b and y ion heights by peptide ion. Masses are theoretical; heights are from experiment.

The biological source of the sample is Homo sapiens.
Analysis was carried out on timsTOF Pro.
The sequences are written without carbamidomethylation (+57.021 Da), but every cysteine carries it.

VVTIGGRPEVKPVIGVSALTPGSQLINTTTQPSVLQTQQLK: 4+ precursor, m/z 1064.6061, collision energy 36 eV
571.332 | 1.00 = y10^2+
617.362 | 0.44 = y5
617.369 | 0.52 = b12^2+
683.420 | 0.61 = b7
745.420 | 0.22 = y6
801.490 | 0.25 = b16^2+
843.955 | 0.40 = y15^2+
845.007 | 0.38 = b17^2+
858.504 | 0.21 = y7
937.067 | 0.37 = b19^2+
987.591 | 0.24 = b20^2+
1044.605 | 0.24 = y9
1064.584 | 0.28 = y19^2+
1141.621 | 0.40 = y21^2+
1141.658 | 0.29 = y10
1228.715 | 0.20 = b25^2+
1269.716 | 0.35 = y11

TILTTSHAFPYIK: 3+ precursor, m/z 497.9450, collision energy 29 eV
260.197 | 0.55 = y2
423.260 | 0.47 = y3
429.271 | 0.66 = b4
438.242 | 1.00 = y7^2+
481.758 | 0.78 = y8^2+
520.313 | 0.71 = y4
532.282 | 0.97 = y9^2+
582.806 | 0.66 = y10^2+
617.350 | 0.08 = b6
639.348 | 0.80 = y11^2+
667.381 | 0.52 = y5
738.419 | 0.83 = y6
875.477 | 0.79 = y7
962.509 | 0.39 = y8

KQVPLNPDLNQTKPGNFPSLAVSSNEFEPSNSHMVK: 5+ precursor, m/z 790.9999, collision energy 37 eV
356.229 | 0.37 = b3
377.222 | 0.68 = y3
514.281 | 0.26 = y4
566.366 | 0.37 = b5
601.313 | 0.31 = y5
624.341 | 0.68 = b11^2+
652.801 | 0.35 = y11^2+
680.409 | 0.49 = b6
753.338 | 0.47 = y13^2+
846.388 | 1.00 = y15^2+
872.971 | 0.80 = b16^2+
892.489 | 0.34 = b8
899.440 | 0.10 = y8
1028.483 | 0.26 = y9
1030.491 | 0.49 = y19^2+